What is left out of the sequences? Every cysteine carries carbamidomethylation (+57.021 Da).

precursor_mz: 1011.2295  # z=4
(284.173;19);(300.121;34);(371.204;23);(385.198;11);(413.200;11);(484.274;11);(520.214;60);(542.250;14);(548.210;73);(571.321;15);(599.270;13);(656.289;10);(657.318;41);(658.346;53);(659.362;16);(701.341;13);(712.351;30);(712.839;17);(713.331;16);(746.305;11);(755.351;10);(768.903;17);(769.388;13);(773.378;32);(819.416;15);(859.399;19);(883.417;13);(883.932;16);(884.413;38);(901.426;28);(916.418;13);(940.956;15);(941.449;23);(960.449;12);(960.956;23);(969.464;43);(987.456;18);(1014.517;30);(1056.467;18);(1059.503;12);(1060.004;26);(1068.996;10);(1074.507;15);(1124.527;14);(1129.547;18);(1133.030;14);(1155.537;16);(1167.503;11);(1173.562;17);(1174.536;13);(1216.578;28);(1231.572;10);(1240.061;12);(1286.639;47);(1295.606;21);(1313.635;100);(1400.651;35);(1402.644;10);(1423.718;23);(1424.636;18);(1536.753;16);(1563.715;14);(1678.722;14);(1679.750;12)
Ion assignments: y2 (284.173) | y3 (371.204) | y5 (571.321) | y6 (658.346) | y7 (773.378) | y8 (901.426) | y9 (1014.517) | y10 (1129.547) | y11 (1216.578) | y12 (1313.635) | y12^2 (657.318) | y13 (1400.651) | y14 (1563.715) | y15 (1678.722) | b5 (548.210) | b7 (746.305) | b8 (859.399) | b9 (916.418) | b10 (987.456) | b12 (1173.562) | b13 (1286.639) | b14 (1423.718) | b14^2 (712.351) | b15 (1536.753) | b15^2 (768.903) | b16^2 (819.416) | b17^2 (883.932) | b18^2 (940.956) | b19^2 (969.464) | b22^2 (1133.030) | y8-18 (883.417) | y8-17 (884.413) | y12-18 (1295.606) | b11-18 (1056.467) | b12-18 (1155.537) | b19-18^2 (960.449) | b19-17^2 (960.956) | b21-18^2 (1059.503) | b21-17^2 (1060.004) | b22-17^2 (1124.527) | b24-17^2 (1231.572) | a5 (520.214) | internal SPD (300.121) | internal PSDI (413.200) | internal PSDIQD (656.289) | b18^2 iso1 (941.449)
Top hit: (pyro)-QSPDHPTLGASVLHITENGPTEVDYSPSDIQDSSLSHK
Reliability: 99%
Mods: cyclisation to pyroglutamate on the N-terminus; Precursor error: +0.3 ppm; Matched intensity: 83%; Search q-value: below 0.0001; Source protein: Microtubule-associated protein 1B (Map1b, P14873); Protein positions: 1661-1698; Taxon: Mus musculus; Neutral mass: 4040.889 Da; Order not fixed by the main ion series: Q1-H5, P6-T7, S11-V12, P20-E22, S34-L35, H37-K38

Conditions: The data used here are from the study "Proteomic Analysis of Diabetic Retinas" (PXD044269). The sample derives from Mus musculus. Recorded for this sample: strain: C57BL/6J; material: retina; extract: global proteome (no glycan enrichment). The peptides result from digestion with trypsin. The fragmentation method was HCD, and the measurements were made on LTQ Orbitrap Velos.